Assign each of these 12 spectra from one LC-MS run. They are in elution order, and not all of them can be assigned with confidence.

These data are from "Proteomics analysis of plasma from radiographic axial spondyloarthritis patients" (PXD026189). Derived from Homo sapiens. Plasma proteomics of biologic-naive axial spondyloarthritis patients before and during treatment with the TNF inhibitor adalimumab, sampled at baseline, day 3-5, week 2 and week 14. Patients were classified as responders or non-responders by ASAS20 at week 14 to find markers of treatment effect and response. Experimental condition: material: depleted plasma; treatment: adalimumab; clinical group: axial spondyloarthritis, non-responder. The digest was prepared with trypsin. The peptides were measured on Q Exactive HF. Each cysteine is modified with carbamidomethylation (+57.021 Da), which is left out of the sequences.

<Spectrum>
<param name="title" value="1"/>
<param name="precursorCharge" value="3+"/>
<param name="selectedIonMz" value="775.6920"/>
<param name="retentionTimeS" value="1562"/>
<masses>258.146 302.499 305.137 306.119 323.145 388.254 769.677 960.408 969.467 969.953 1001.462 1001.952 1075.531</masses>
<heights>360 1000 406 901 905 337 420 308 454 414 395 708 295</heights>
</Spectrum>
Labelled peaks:
  388.254 y3
  1075.531 y9
  1001.462 y17^2
  323.145 b3
  258.146 y2-17
  969.467 y17-64^2
  305.137 b3-18
  306.119 b3-17
  960.408 b17-17^2
  769.677 parent-17^3
Candidate: QGHPENRDM[Oxidation]PASEDLQDLQK selected as M+1
Confidence: 55%
Also possible: other (prob. 45%)
Measured neutral mass: 2324.054 Da (M+1 peak)

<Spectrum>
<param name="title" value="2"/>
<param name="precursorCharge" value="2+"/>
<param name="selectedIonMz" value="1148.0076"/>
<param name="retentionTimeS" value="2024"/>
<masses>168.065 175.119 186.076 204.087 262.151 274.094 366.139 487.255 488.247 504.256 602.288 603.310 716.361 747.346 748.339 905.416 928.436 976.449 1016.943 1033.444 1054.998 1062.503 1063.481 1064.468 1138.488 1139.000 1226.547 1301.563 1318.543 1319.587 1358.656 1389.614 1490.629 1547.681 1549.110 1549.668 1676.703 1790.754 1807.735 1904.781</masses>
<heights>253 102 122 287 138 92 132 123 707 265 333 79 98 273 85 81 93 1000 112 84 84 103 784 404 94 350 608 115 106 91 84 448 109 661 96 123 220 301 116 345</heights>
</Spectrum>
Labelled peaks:
  175.119 y1
  262.151 y2
  488.247 y4
  602.288 y5
  976.449 y8
  1063.481 y9
  1226.547 y10
  1389.614 y11
  1490.629 y12
  1547.681 y13
  1676.703 y14
  1790.754 y15
  1904.781 y16
  504.256 b4
  747.346 b6
  905.416 b8
  1016.943 b17^2
  748.339 y6-17
  1301.563 b11-17
  1138.488 parent-18^2
  1139.000 parent-17^2
Candidate: FNKNNEGTYYSPNYNPQ[Deamidated]SR selected as M+1
Confidence: 90%
Species: Homo sapiens
Measured neutral mass: 2294.001 Da (M+1 peak)
Stretches of unproven order: F1-K3, P12-Y14, P16-Q17

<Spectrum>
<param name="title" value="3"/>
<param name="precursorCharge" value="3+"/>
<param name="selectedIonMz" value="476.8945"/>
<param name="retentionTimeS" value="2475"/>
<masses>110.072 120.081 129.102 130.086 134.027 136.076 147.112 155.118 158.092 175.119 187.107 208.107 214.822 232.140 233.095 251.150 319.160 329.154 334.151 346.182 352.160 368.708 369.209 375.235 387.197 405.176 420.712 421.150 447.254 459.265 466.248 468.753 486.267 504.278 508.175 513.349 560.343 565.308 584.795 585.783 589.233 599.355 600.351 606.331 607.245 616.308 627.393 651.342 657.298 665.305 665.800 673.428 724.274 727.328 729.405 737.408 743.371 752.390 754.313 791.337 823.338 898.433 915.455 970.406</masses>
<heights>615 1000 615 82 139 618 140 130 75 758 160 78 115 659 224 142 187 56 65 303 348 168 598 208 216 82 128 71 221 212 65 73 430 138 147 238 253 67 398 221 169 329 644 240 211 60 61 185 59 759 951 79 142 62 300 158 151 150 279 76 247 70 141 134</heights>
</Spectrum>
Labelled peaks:
  175.119 y1
  232.140 y2
  346.182 y3
  459.265 y4
  606.331 y5
  898.433 y7
  665.305 y10^2
  823.338 b6
  970.406 b7
  158.092 y1-17
  329.154 y3-17
  120.081 F immonium
  136.076 Y immonium
Candidate: VCN[Deamidated]RYEFLNGR
Confidence: 90%
Species: Homo sapiens
Measured neutral mass: 1427.662 Da
Stretches of unproven order: C2-R4, Y5-E6

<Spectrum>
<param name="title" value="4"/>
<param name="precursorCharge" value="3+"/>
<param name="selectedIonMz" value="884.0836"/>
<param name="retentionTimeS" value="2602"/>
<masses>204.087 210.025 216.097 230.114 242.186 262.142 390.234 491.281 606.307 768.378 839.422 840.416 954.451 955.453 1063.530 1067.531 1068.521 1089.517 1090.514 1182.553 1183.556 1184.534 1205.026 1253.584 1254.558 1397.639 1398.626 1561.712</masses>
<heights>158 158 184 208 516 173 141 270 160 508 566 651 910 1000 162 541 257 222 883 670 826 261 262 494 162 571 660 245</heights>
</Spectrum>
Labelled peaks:
  262.142 y2
  390.234 y3
  491.281 y4
  768.378 y6
  839.422 y7
  954.451 y8
  1067.531 y9
  1182.553 y10
  1397.639 y12
  1205.026 y20^2
  242.186 b2
  1090.514 b9
  1253.584 b10
  216.097 internal SQ
  955.453 y8+i
  1183.556 y10+i
Candidate: LKTQ[Deamidated]FNNNEYSQDLDAYNTKDK
Confidence: 25%
Also possible: LKTQFNN[Deamidated]NEYSQDLDAYNTKDK (prob. 20%); LKTQFN[Deamidated]NNEYSQDLDAYNTKDK (prob. 20%); LKTQFNNN[Deamidated]EYSQDLDAYNTKDK (prob. 20%); other (prob. 15%)
Measured neutral mass: 2649.229 Da

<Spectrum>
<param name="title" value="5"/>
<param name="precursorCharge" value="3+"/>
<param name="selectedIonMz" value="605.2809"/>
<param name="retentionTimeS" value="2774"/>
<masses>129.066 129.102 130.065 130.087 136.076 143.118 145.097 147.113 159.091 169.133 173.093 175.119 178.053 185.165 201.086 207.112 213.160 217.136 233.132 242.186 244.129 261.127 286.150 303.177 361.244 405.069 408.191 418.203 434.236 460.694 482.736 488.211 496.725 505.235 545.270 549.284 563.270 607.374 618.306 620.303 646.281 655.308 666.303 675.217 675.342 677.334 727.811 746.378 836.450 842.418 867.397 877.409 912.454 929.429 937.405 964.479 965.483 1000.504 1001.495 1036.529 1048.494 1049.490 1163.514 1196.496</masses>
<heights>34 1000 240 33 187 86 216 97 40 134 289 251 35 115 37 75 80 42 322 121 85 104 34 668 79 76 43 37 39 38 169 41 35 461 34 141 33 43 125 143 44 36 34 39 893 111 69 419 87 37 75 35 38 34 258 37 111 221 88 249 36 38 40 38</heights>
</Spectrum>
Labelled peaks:
  175.119 y1
  303.177 y2
  418.203 y3
  505.235 y4
  675.342 y6
  746.378 y7
  877.409 y8
  1048.494 y10
  1163.514 y11
  261.127 b2
  408.191 b3
  937.405 b8
  1196.496 b11
  286.150 y2-17
  488.211 y4-17
  460.694 b8-17^2
  233.132 a2
  129.066 internal AG
  244.129 internal DK
  1049.490 y10+i
Candidate: M[Oxidation]LFDKN[Deamidated]GNMAGISDQR
Confidence: 85%
Also possible: M[Oxidation]LFDKNGN[Deamidated]MAGISDQR (prob. 15%)
Species: Homo sapiens
Measured neutral mass: 1812.821 Da
Stretches of unproven order: M1-L2, D4-K5, G7-N8

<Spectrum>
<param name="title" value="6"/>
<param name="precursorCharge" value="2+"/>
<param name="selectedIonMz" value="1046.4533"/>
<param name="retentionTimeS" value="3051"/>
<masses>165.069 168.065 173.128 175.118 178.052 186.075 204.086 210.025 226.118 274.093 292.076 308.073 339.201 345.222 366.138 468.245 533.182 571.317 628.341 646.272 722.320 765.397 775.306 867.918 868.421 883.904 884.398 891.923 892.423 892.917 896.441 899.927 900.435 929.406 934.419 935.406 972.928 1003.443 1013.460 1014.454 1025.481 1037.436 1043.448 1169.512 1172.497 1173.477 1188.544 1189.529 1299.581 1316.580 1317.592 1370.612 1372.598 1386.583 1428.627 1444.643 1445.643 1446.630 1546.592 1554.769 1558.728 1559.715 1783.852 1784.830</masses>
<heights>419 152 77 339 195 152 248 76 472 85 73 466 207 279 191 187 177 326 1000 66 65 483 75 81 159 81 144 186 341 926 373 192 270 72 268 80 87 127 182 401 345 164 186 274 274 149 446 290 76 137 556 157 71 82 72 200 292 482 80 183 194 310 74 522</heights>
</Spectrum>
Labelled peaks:
  175.118 y1
  345.222 y3
  571.317 y5
  628.341 y6
  765.397 y7
  896.441 y8
  1025.481 y9
  1188.544 y10
  1317.592 y11
  1446.630 y12
  1559.715 y13
  1784.830 y15
  892.917 y15^2
  972.928 y16^2
  308.073 b2
  533.182 b4
  646.272 b5
  775.306 b6
  1299.581 y11-18
  1428.627 y12-18
  883.904 y15-18^2
  884.398 y15-17^2
  1014.454 parent-64^2
  1037.436 parent-18^2
  226.118 internal PQ
  339.201 internal PQL
  468.245 internal PQLQ[Deamidated]
Candidate: M[Oxidation]CPQLQ[Deamidated]Q[Deamidated]YEMHGPEGLR
Confidence: 99%
Species: Homo sapiens
Measured neutral mass: 2090.892 Da
Stretches of unproven order: P3-Q4, P13-E14, G15-L16

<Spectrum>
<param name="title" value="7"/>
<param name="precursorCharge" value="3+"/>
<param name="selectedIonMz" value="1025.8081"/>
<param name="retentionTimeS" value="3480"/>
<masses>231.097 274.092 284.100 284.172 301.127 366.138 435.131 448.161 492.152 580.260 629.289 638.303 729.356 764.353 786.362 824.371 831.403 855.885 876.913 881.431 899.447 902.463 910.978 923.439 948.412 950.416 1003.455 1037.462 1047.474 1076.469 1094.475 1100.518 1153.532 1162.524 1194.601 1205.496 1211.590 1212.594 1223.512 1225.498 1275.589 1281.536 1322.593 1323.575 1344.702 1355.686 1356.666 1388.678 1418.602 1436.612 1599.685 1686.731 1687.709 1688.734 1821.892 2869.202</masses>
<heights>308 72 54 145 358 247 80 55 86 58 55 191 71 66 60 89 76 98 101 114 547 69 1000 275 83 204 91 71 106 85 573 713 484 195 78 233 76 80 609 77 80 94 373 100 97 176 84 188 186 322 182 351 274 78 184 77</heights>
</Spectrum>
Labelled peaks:
  284.172 y2
  764.353 y6
  950.416 y8
  1037.462 y9
  1094.475 y10
  1223.512 y11
  1322.593 y12
  1436.612 y13
  1599.685 y14
  1686.731 y15
  301.127 b2
  448.161 b3
  948.412 b8
  1047.474 b9
  1162.524 b10
  1275.589 b11
  638.303 b11^2
  1388.678 b12
  876.913 b15^2
  1076.469 y10-18
  1205.496 y11-18
  1418.602 y13-18
  629.289 b5-18
  729.356 b13-18^2
  231.097 internal ET
Candidate: YHM[Oxidation]KADSVVDLLSYNVQ[Deamidated]GSGETTYDHK selected as M+1
Confidence: 90%
Species: Homo sapiens
Measured neutral mass: 3074.402 Da (M+1 peak)
Stretches of unproven order: Y1-H2, K4-V8, G20-E21, T22-D25, H26-K27

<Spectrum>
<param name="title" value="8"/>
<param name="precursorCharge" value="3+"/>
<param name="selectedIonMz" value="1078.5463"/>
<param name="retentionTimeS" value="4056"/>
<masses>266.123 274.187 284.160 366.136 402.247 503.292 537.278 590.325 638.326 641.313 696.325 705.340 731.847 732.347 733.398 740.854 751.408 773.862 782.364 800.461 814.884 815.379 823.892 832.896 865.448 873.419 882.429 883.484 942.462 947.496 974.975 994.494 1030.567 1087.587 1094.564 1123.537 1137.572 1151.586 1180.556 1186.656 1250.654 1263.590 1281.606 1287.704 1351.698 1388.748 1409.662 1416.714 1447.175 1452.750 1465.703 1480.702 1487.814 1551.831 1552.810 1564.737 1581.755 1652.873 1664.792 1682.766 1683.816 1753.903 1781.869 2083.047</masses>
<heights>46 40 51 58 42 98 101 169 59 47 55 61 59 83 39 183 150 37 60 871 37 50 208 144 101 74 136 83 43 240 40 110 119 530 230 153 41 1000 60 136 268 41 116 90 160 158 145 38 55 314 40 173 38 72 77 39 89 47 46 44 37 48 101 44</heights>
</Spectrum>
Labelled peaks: no assignments
Candidate: unassigned
Measured neutral mass: 3232.617 Da

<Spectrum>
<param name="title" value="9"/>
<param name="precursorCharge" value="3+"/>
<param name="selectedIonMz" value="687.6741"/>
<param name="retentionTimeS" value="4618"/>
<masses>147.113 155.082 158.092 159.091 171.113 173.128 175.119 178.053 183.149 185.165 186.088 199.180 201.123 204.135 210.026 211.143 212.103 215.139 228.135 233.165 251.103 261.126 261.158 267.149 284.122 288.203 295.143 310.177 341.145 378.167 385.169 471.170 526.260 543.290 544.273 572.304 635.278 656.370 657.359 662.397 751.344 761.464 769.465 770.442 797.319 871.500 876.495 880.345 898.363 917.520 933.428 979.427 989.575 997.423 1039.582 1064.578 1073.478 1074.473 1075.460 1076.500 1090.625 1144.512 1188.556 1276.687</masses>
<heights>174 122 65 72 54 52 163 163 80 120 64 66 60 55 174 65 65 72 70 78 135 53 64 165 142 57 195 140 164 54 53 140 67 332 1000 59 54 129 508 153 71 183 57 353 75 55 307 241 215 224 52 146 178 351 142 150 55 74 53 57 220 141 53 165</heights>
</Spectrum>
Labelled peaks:
  147.113 y1
  204.135 y2
  544.273 y5
  657.359 y6
  770.442 y7
  917.520 y8
  1064.578 y9
  797.319 b7
  898.363 b8
  997.423 b9
  1144.512 b10
  880.345 b8-18
  933.428 b9-64
  979.427 b9-18
  341.145 internal PNQ[Deamidated]
Candidate: M[Oxidation]DYKGDATVFFILPNQ[Deamidated]GK
Confidence: 55%
Also possible: M[Oxidation]DYKGDATVFFILPN[Deamidated]QGK (prob. 45%)
Species: Homo sapiens
Measured neutral mass: 2060.000 Da

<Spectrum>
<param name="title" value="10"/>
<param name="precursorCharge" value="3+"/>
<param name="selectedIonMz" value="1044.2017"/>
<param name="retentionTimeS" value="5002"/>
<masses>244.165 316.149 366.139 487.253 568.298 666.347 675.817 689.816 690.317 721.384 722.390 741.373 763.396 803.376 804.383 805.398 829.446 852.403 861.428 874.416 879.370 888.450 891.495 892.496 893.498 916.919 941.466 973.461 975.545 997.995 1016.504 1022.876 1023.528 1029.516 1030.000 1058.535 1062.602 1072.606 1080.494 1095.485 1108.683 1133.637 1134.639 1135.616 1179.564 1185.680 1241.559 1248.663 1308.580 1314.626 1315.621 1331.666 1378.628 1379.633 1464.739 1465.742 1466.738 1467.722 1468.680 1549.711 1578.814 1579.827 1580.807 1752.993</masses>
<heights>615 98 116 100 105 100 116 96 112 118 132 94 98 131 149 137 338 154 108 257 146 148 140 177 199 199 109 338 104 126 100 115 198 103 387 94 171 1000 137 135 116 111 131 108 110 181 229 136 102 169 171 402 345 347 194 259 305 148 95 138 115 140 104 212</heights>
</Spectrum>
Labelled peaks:
  244.165 y2
  487.253 y4
  763.396 y6
  975.545 y8
  1072.606 y9
  1185.680 y10
  1752.993 y15
  1241.559 b10
  1378.628 b11
  689.816 b11^2
  852.403 b14^2
  916.919 b15^2
  973.461 b16^2
  1030.000 b17^2
  1314.626 b11-64
  1022.876 parent-64^3
  568.298 internal PLN[Deamidated]EL
  690.317 b11^2+i
  1315.621 b11-64+i
  1379.633 b11+i
Candidate: FRVVSM[Oxidation]DENFHPLN[Deamidated]ELIPLVYIQDPK
Confidence: 85%
Also possible: other (prob. 15%)
Species: Homo sapiens
Measured neutral mass: 3129.583 Da
Stretches of unproven order: F1-F10, P12-N14, L19-V20, Y21-I22, Q23-D24, P25-K26

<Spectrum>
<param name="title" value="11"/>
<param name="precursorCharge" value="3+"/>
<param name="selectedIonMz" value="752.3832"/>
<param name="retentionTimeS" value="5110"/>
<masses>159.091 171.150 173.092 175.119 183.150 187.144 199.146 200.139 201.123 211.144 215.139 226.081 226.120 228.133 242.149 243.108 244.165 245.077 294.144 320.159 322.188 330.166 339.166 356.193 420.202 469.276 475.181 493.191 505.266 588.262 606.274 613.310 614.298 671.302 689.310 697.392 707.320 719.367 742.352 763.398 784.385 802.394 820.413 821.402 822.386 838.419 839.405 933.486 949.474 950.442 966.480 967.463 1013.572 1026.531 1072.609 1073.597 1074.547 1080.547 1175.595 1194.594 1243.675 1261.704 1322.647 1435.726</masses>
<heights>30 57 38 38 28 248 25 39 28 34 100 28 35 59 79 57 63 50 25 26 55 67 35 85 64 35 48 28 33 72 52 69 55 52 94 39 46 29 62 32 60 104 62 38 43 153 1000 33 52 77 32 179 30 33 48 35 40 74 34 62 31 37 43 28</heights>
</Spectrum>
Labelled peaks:
  175.119 y1
  322.188 y2
  613.310 y4
  742.352 y5
  839.405 y6
  420.202 y6^2
  967.463 y7
  1080.547 y8
  1194.594 y9
  1322.647 y10
  1435.726 y11
  215.139 b2
  330.166 b3
  606.274 b5
  707.320 b6
  820.413 b7
  933.486 b8
  1175.595 b10
  822.386 y6-17
  950.442 y7-17
  588.262 b5-18
  689.310 b6-18
  802.394 b7-18
  187.144 a2
  200.139 internal NL-28
  226.120 internal QP
  228.133 internal NL
  242.149 internal IQ
  243.108 internal QN
  245.077 internal DE
  356.193 internal IQN
  469.276 internal IIQN
  493.191 internal DEFT
Candidate: TLDEFTIIQNLQPQ[Deamidated]YQFR
Confidence: 55%
Also possible: TLDEFTIIQNLQPQYQ[Deamidated]FR (prob. 40%)
Species: Homo sapiens
Measured neutral mass: 2254.128 Da

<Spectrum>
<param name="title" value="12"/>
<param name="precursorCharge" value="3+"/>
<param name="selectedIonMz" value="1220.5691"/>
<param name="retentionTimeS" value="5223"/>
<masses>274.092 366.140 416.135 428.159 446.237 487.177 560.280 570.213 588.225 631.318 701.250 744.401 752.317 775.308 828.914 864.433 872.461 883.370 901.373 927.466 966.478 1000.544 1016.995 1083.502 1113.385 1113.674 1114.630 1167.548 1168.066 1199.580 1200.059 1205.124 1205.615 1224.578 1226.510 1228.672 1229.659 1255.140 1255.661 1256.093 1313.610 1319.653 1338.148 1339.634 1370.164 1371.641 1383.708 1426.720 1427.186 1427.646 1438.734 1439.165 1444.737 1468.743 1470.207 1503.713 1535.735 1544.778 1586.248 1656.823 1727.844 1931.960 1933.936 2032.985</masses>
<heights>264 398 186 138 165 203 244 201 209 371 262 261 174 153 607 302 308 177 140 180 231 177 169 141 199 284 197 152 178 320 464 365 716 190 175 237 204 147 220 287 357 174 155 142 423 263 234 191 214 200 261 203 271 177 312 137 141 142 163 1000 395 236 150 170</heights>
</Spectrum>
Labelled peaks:
  446.237 y4
  560.280 y5
  631.318 y6
  744.401 y7
  872.461 y8
  1000.544 y9
  1228.672 y11
  1444.737 y13
  1656.823 y15
  828.914 y15^2
  1727.844 y16
  864.433 y16^2
  1931.960 y18
  966.478 y18^2
  2032.985 y19
  1016.995 y19^2
  1256.093 y23^2
  1313.610 y24^2
  1370.164 y25^2
  1426.720 y26^2
  1470.207 y27^2
  1535.735 y28^2
  1586.248 y29^2
  416.135 b4
  487.177 b5
  588.225 b6
  1338.148 y25-64^2
  570.213 b6-18
  701.250 b7-18
  901.373 b9-18
Candidate: GDQDATMSILDISM[Oxidation]MTGFAPDTDDLKQLANGVDR selected as M+2
Confidence: 65%
Also possible: GDQDATMSILDISMM[Oxidation]TGFAPDTDDLKQLANGVDR selected as M+2 (prob. 35%)
Species: Homo sapiens
Measured neutral mass: 3658.685 Da (M+2 peak)